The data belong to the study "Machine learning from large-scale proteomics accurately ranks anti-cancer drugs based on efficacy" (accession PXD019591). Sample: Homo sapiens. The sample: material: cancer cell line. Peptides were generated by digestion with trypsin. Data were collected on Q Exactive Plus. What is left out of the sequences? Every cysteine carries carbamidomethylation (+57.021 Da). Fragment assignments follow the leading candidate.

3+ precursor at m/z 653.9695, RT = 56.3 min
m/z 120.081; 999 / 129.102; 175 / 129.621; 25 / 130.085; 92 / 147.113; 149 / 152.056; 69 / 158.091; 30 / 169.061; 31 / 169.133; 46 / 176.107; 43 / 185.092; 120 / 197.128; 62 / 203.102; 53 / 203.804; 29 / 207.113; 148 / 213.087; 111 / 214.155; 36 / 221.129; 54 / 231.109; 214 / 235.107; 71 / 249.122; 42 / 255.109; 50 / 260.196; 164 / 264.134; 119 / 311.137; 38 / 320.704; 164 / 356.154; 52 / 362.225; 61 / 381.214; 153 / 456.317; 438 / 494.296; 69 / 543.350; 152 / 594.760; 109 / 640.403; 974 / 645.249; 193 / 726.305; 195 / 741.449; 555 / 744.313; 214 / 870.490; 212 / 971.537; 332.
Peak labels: 120.081 = imm. F | 640.403 = y6 | 741.449 = y7 | 456.317 = y4 | 971.537 = y9 | 744.313 = b8-H3PO4 | 870.490 = y8 | 645.249 = b7-H3PO4 | 129.102 = y1-H2O | 260.196 = y2 | 320.704 = y6^2 | 381.214 = internal PSPV | 543.350 = y5 | 147.113 = y1 | 185.092 = internal PS | 130.085 = y1-NH3 | 494.296 = internal PSPVL | 197.128 = internal PV | 362.225 = y7-H2O^2 | 221.129 = internal FT-CO | 356.154 = b4-H2O | 255.109 = b3-H2O | 169.133 = internal PV-CO | 249.122 = internal FT | 169.061 = b2-NH3 | 158.091 = a2
Rank 1: ANSTSDS(ph)VFTETPSPVLK
Probability correct: 45%
Other contenders: ANS(ph)TSDSVFTETPSPVLK (confidence 35%); ANSTS(ph)DSVFTETPSPVLK (confidence 10%); ANST(ph)SDSVFTETPSPVLK (confidence 5%)
Protein: Cdc42 effector protein 3 (CDC42EP3, Q9UKI2); Location: 87-104; Species: Homo sapiens